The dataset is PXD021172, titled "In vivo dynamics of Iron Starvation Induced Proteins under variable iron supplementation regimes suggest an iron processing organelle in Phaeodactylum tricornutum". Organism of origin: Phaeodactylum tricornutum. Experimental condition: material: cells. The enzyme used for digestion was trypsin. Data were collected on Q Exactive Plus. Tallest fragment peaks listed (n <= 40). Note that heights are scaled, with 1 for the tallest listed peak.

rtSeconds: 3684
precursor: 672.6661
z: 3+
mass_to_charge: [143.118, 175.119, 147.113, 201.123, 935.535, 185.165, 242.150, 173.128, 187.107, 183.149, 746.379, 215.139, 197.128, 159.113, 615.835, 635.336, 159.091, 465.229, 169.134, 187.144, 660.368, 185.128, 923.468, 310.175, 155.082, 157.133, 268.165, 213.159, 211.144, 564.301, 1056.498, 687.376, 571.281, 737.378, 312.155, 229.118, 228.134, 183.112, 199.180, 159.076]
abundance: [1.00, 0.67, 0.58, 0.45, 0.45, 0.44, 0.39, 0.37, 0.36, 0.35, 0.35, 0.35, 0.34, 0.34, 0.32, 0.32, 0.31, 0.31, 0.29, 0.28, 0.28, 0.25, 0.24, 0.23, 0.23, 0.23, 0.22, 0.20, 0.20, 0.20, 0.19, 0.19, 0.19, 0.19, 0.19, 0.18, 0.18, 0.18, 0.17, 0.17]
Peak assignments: 147.113 y1; 242.150 b2; 465.229 y5; 564.301 y6; 635.336 y7; 687.376 b6; 1056.498 y11
Candidate sequences:
  IQIANFLC(cam)SGNYAVSGSSK - probable, 90%
Mods: carbamidomethylation on C8 | Chemical formula: C87H138N24O29S | Calculated mass: 2014.9782 Da | Mass error: -0.9 ppm | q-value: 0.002 | Precursor neutral mass: 2014.976 Da | Residues the ladder does not order: I1-Q2, I3-F6, L7-C8, S9-Y12, S15-S18